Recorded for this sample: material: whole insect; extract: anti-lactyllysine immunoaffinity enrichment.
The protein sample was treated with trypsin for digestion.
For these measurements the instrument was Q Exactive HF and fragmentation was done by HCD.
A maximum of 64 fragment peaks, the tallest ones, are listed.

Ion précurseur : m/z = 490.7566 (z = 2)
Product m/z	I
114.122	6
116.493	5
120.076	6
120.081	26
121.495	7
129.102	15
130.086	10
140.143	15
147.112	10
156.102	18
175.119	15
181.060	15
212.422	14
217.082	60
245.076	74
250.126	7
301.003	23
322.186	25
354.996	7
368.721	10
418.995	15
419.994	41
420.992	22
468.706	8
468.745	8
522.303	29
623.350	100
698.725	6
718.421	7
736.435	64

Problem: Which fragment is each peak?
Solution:
- Imm-F, 120.081
- y1, 175.119
- a2, 217.082
- b2, 245.076
- y2, 322.186
- y5^2, 368.721
- y3, 522.303
- y4, 623.350
- y5-H2O, 718.421
- y5, 736.435

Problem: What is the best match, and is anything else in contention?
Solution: DELTK(lac)FR
Confidence in the match: very likely

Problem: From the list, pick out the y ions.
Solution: y1, y2, y3, y4 and y5.